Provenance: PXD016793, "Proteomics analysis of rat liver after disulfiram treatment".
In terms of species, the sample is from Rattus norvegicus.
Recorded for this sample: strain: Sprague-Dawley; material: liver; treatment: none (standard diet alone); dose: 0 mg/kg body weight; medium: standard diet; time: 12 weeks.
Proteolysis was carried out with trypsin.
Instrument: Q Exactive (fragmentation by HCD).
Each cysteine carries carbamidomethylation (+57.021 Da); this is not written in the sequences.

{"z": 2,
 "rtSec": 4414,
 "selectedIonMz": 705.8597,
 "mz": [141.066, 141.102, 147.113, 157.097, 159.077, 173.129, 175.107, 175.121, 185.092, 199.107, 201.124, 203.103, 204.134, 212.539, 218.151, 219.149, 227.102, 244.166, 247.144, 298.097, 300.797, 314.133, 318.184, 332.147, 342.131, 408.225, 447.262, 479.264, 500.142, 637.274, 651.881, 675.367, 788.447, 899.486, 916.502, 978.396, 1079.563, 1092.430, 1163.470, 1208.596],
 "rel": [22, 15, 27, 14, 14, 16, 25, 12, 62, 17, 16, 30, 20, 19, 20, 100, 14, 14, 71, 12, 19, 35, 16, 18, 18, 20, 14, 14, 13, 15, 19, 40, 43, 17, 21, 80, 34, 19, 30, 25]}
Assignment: TTEYQLNTLEAK
P(correct): 99%
Mods: none; Theoretical neutral mass: 1409.7038 Da; Bond coverage: 7 of 11; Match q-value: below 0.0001; Species: Rattus norvegicus; Precursor neutral mass: 1409.705 Da
Assigned peaks: 185.09 b2-H2O+, 788.45 y7+, 675.37 y6+, 314.13 b3-H2O+, 1079.56 y9+, 203.10 b2+, 147.11 y1+, 1208.60 y10+, 175.11 a2+, 916.50 y8+, 218.15 y2+, 332.15 b3+, 899.49 y8-NH3+, 201.12 y2-NH3+